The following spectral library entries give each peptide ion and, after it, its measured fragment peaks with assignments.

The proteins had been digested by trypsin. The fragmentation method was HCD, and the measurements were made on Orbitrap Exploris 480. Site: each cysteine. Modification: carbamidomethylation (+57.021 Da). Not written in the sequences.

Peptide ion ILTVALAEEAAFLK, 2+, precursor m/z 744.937
101.06 11
109.06 13
110.07 15
111.08 10
113.06 12
115.08 14
120.08 32 imm F
123.08 21
129.10 27 y1-18
130.09 11 y1-17
136.08 20
147.11 27 y1
155.08 19
157.13 12 AL-28 internal
159.09 17
173.13 33 TV-28 internal
175.12 17
183.15 16
185.13 13 AL internal
197.13 12
199.18 72 a2
201.12 26 TV internal
211.14 15
214.15 10
227.18 65 b2
237.13 21
260.20 21 y2
268.17 64
272.16 19 TVA internal
284.20 10 VAL internal
296.20 10
310.21 41 b3-18
328.22 40 b3
350.22 23
353.25 40
361.20 22
367.23 11
381.25 21
381.29 12
385.24 27 LTVA internal
407.26 18 y3
409.28 19 b4-18
468.25 12
478.30 14 y4
480.32 15 b5-18
486.26 18
498.33 15 b5
549.34 20 y5
554.84 11
678.38 15 y6
807.42 40 y7
820.41 11
827.49 42
878.46 88 y8
902.49 11
916.49 12
991.55 67 y9
1004.53 12
1062.58 100 y10
1108.66 88
1161.65 29 y11
1246.64 13
1262.70 66 y12
1375.82 19
Posterior probability: 99%

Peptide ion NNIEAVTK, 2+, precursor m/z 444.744
101.07 3
102.05 7 imm E
110.07 5
129.10 19 y1-18
130.09 7 y1-17
136.08 5
142.06 3
143.12 4 AV-28 internal
147.11 17 y1
149.04 12
167.04 3
167.06 13
170.06 3
171.11 3 AV internal
173.13 4
175.12 7
184.07 16
185.16 3
187.11 3
195.04 7
199.18 6
200.14 5
201.09 4 EA internal
201.10 5 a2
201.12 6 y4-17^2+
212.07 17 b2-17
223.06 4
225.04 5
229.09 27 b2
230.15 6 y2-18
238.12 7
243.13 3 IE internal
248.16 30 y2
266.11 4
280.13 10
297.16 4
298.14 3
308.12 5
314.17 7 IEA internal
325.15 5 b3-17
330.17 6
330.50 3
341.02 25
342.18 4 b3
343.00 3
347.23 11 y3
359.03 100
370.69 14
418.27 30 y4
419.20 3
427.72 9
429.09 9
436.23 4 precursor-17^2+
437.17 3
529.30 16 y5-18
547.31 46 y5
567.25 4
646.32 3
660.39 30 y6
663.35 4
757.41 6 y7-17
767.39 7
774.44 7 y7
784.42 6
Posterior probability: 99%

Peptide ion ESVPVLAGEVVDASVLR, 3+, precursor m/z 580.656
101.06 12
102.05 15 a1
109.06 9
111.08 8
113.06 11
115.08 12
120.08 11
123.04 5
123.08 17
125.06 6
129.07 5 AG internal
131.07 5
136.08 5
137.10 5
139.08 7
153.09 5
159.08 6 AS internal
169.09 13
169.13 23 VP-28 internal
171.15 7 VV-28 internal
175.12 12 y1
187.07 15 GE internal
197.08 5
197.13 22 VP internal
199.07 13 b2-18
199.14 5 VV internal
211.09 5
215.10 9 VD internal
217.08 7 b2
233.16 9
258.11 8 AGE internal
271.11 6
285.13 5
286.14 7 GEV internal
288.20 6 y2
298.14 13 b3-18
310.21 16 PVL internal
357.18 5 AGEV internal
381.25 9 PVLA internal
387.27 7 y3
466.27 5
474.30 22 y4
494.26 13 b5-18
512.27 5 b5
545.34 48 y5
567.31 22 PVLAGE internal
607.34 12 b6-18
625.36 4 b6
660.37 100 y6
666.38 15
678.38 6 b7-18
712.91 4 y14^2+
735.40 6 b8-18
759.43 75 y7
773.47 4
858.50 20 y8
864.44 9 b9-18
882.46 10 b9
883.48 7
902.52 9
920.48 6
1044.57 18 y10
1115.60 11 y11
1228.69 7 y12
Posterior probability: 99%

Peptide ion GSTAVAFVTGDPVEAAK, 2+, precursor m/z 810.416
101.07 10
120.08 12 imm F
129.10 9 y1-18
147.11 12 y1
159.11 13
171.11 8 AV internal
175.12 9
187.11 7
199.18 12
201.12 8 y2-17
210.09 16
215.14 8
218.15 8 y2
228.10 27 b3-18
242.15 10 AVA internal
243.13 7
246.11 7 b3
281.12 8
288.20 7
289.19 14 y3
299.13 52 b4-18
317.15 46 b4
318.18 7 VAF internal
326.17 8 PVE internal
353.18 8
370.17 12
371.19 7 VEAA internal
380.19 12
388.18 15
388.22 13 a5
397.21 7 PVEA internal
398.20 17 b5-18
416.21 20 b5
418.23 16 y4
424.19 7
432.22 7
451.23 11
469.24 16 b6-18
487.25 17 b6
513.31 11
589.30 7
598.30 8
613.34 9
613.67 9
614.35 100 y6
616.31 12 b7-18
634.32 18 b7
729.38 12 y7
735.38 18
786.40 49 y8
820.38 11
863.44 11
887.45 91 y9
891.42 25
960.57 9
982.54 14
986.51 66 y10
1004.50 15
1089.61 8
1117.59 7
1133.58 72 y11
1146.67 7
1204.62 83 y12
1303.69 15 y13
Posterior probability: 99%

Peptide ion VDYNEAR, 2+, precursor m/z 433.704
101.07 26
102.05 8 imm E
110.07 19
120.08 16
123.08 5
126.05 6
129.07 13
129.10 36
130.09 17
131.08 12
136.08 59 imm Y
138.05 15
143.12 6
147.11 31
157.13 7
158.09 8 y1-17
159.08 6
161.00 5
168.07 4
169.10 17
173.09 4
173.13 6
175.12 32 y1
185.16 7
187.11 30 a2
204.02 7
207.11 6
215.10 25 b2
229.15 12
233.09 4
235.11 4
246.16 27 y2
246.18 7
249.02 8
249.16 4
251.10 5
254.65 4
267.03 19
277.01 8
333.68 7
369.20 6
375.20 11 y3
383.19 4
388.23 4
423.20 7
424.21 16
428.72 6
447.26 9
452.23 5
472.21 5 y4-17
489.24 31 y4
518.23 7
536.28 7
551.29 5
620.26 6
631.31 5
635.27 5
652.30 91 y5
694.34 11
709.33 9
737.38 18
749.32 5 y6-18
750.31 6 y6-17
767.33 100 y6
Posterior probability: 99%